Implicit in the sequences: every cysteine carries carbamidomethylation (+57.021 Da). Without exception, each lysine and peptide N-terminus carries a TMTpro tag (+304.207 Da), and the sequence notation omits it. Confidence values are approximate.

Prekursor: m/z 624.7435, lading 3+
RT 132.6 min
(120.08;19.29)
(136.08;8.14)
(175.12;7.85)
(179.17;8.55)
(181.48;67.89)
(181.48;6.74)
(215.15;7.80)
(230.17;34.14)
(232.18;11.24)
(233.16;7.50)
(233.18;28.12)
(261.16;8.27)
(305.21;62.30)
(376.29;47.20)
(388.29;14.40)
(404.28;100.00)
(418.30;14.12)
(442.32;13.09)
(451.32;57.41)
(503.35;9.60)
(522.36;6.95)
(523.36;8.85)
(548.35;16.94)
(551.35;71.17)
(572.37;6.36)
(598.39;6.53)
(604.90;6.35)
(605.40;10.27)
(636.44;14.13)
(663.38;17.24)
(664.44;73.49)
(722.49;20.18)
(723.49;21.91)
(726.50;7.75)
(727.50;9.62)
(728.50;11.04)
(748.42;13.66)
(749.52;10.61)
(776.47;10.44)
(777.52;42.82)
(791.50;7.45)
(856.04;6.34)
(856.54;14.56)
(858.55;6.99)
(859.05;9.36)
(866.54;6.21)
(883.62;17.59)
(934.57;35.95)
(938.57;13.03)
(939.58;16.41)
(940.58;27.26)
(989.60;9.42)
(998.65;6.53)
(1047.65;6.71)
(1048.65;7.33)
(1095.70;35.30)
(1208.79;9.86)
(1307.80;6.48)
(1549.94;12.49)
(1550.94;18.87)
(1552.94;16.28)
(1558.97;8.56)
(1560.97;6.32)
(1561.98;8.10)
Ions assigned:
120.08  F immonium
233.16  int FL-CO
261.16  int FL
305.21  intact tag
376.29  a1
404.28  b1
442.32  y2 2+
451.32  y1
523.36  a2
548.35  y4 2+
551.35  b2
604.90  y5 2+
636.44  a3
664.44  b3
749.52  a4
777.52  b4
883.62  y2
989.60  b6
998.65  y3
1095.70  y4
1208.79  y5
Rank 1: VFLLPDKK
Reliability: 99%
Mods: only the fixed ones; Molecular formula: C71[13C]21H153N13[15N]6O20; Monoisotopic mass: 1871.2066 Da; Cleavages seen: 7 of 7; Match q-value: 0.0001; Measured neutral mass: 1871.209 Da

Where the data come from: The study covers Homo sapiens and Mus musculus. Sample conditions: run type: fraction series; material: hippocampus; tmt channels: wild type and Crbn knockout mice (4 each); fraction: 14. Proteins were digested with trypsin. Mass spectrometer Orbitrap Eclipse, fragmentation HCD.